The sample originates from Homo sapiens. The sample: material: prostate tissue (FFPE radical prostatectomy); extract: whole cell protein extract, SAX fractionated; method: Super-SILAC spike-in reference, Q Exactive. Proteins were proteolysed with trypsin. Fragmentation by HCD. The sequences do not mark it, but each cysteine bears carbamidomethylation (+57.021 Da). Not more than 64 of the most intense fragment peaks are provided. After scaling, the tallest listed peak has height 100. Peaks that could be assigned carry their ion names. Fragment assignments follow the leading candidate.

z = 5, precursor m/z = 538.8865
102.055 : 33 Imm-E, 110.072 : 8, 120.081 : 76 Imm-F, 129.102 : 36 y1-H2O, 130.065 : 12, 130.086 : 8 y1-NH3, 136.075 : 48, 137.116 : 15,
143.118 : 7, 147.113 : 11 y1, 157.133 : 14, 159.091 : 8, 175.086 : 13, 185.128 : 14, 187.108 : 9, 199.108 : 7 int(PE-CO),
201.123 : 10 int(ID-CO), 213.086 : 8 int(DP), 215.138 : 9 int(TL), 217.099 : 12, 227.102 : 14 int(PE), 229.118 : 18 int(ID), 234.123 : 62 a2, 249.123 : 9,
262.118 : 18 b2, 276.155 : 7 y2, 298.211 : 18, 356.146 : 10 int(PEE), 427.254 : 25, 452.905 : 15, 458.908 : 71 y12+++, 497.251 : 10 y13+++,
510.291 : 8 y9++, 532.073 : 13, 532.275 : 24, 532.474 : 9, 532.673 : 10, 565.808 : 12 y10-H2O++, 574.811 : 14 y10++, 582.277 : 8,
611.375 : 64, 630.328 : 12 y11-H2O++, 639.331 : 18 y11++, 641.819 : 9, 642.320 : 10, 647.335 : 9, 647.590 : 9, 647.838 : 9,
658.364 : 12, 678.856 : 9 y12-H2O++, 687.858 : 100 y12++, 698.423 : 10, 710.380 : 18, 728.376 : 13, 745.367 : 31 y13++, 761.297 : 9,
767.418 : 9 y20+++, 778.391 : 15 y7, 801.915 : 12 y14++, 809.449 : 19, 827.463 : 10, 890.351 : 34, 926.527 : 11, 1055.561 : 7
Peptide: NFETLRIDVLDPEELKSESAKEK, probability 99%
Elemental formula: C117H192N30O42
Theoretical neutral mass: 2689.3810 Da
Error: +5.6 ppm
Cleavages seen: 11 of 22
Protein: Protein PBDC1 (PBDC1, Q9BVG4)
Protein positions: 78-100
Protein's organism: Homo sapiens